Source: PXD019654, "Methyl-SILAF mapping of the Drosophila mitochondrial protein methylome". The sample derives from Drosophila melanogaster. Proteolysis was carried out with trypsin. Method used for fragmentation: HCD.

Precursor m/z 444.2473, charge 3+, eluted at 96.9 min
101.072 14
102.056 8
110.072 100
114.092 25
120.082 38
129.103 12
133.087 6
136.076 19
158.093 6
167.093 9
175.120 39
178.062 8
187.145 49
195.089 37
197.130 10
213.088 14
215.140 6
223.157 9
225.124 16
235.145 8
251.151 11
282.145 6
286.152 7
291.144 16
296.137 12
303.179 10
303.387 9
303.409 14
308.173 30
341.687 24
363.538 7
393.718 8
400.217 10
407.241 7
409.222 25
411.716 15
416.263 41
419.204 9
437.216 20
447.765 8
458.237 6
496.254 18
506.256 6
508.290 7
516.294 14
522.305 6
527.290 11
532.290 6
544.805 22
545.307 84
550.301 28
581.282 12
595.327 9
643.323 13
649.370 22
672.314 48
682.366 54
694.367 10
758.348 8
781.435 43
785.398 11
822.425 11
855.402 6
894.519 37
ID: [+27.9949]-ITGHLVHELQR
Conf.: 0.85
Not ruled out: none of these, probability 0.15
Chemical formula: C58H95N19O17
Monoisotopic mass: 1329.7153 Da
Backbone bonds with an ion: 10 of 10
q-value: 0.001
Organism: Drosophila melanogaster
Precursor neutral mass: 1329.720 Da
Residues the ladder does not order: none
Assignments: 110.072 = immonium H; 545.307 = y4; 682.366 = y5; 781.435 = y6; 416.263 = y3; 175.120 = y1; 894.519 = y7; 195.089 = GH internal; 308.173 = GHL internal; 550.301 = b5; 114.092 = a1; 409.222 = a4; 341.687 = y5(2+); 649.370 = b6; 544.805 = y9(2+); 437.216 = b4; 225.124 = b2-H2O; 516.294 = y8(2+); 101.072 = immonium Q; 296.137 = TGH internal; 527.290 = y4-H2O; 251.151 = HL internal; 303.179 = y2; 223.157 = HL-CO internal; 167.093 = GH-CO internal; 595.327 = y10(2+); 419.204 = b4-H2O; 447.765 = y7(2+); 393.718 = b7(2+); 102.056 = immonium E; 363.538 = y9(3+); 407.241 = GHLV internal; 286.152 = y2-NH3; 158.093 = y1-NH3; 458.237 = b8(2+); 522.305 = a5; 215.140 = a2; 532.290 = b5-H2O; 282.145 = b3-H2O